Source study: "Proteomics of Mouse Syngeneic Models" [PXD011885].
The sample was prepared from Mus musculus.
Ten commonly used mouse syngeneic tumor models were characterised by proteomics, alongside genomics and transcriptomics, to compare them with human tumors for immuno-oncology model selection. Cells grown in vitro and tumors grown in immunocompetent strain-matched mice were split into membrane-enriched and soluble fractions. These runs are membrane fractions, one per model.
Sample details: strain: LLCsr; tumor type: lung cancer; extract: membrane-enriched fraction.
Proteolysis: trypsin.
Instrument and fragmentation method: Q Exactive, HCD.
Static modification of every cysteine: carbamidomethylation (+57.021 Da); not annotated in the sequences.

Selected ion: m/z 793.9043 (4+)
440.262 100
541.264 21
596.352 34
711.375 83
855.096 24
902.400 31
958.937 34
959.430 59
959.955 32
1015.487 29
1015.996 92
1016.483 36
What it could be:
* WEDSAHPQRPDNADLAILYAVVDGVPPAR	60%
* something unlisted	40%
Observed mass: 3171.588 Da
What each peak is:
440.26  y4
596.35  y6
711.38  y7
902.40  b16++
958.94  b17++
1015.49  b18++